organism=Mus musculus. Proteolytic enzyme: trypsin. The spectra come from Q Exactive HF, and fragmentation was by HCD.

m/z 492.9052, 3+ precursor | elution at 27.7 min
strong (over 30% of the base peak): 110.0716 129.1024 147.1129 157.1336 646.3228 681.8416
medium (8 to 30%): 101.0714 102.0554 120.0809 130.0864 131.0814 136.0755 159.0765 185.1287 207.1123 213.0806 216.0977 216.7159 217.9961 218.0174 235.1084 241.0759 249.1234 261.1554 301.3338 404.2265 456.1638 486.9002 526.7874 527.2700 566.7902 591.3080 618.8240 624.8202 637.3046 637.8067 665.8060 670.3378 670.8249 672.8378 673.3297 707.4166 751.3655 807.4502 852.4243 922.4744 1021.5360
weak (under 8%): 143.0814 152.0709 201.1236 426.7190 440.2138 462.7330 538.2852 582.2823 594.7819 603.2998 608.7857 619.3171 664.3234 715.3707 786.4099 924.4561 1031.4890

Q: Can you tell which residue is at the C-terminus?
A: The residue is lysine (K).

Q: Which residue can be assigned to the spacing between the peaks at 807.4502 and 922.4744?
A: The peaks are 115.0242 apart, matching aspartate (D) with residue mass 115.0269.

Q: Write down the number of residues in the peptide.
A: Peptide length = 14 residues.

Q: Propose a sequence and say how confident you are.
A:
* HCSQVDSVRGFGGK, probability 99%

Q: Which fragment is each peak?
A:
y1: 147.11
y3: 261.16
y3(2+): 131.08
y8: 807.45
y8(2+): 404.23
y9: 922.47
y10: 1021.54
y12(2+): 618.82
y13(2+): 670.34
b2: 241.08
b4: 456.16
b11(2+): 608.79
b13(2+): 665.81
y1-18: 129.10
y1-17: 130.09
y11-17(2+): 566.79
a2: 213.08
p-18(3+): 486.90
internal SQ: 216.10
imm(Q): 101.07
imm(H): 110.07
imm(F): 120.08

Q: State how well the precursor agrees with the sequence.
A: From the calculated m/z, 492.9053, an error of -0.1 ppm follows.

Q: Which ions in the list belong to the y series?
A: y1, y3, y8, y9, y10, y12 and y13.

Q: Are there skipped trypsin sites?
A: Cleavage did not occur after R9; the total is 1.